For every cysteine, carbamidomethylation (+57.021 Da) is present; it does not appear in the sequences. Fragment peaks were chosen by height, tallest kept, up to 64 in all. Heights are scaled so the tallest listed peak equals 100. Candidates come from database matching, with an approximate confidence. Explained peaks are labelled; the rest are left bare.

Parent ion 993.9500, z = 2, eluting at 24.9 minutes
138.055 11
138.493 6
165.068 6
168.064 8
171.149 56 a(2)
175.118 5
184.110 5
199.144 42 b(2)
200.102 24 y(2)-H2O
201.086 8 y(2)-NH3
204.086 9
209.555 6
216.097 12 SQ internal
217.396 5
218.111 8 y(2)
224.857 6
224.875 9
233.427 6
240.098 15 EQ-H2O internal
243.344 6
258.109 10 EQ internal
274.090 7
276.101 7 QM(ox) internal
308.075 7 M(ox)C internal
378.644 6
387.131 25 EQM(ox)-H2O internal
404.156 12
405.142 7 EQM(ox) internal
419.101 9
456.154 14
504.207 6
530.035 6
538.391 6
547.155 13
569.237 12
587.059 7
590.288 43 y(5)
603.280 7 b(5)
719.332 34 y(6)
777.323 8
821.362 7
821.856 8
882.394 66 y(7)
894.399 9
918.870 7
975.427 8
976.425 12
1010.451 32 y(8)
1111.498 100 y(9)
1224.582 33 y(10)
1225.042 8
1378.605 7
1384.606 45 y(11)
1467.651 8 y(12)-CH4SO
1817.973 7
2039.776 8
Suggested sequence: VVEQM(ox)CITQYERESQA
Chance of being right: 99%
Lower-ranked matches: n/a
Mods: oxidation on M5
Calculated mass: 1985.8823 Da
Matched intensity: 68%
Organism: Homo sapiens
Stretches of unproven order: E3-M5, R12-S14, Q15-A16

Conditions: The sample material stems from Homo sapiens. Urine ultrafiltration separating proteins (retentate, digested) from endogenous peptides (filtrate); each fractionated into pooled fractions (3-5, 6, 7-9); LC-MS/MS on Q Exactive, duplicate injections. Experimental condition: material: urine; clinical group: healthy; extract: protein fraction (ultrafiltration retentate, digested); fraction: fraction 3-5; method: LC-MS/MS, Q Exactive. MS/MS fragmentation: HCD.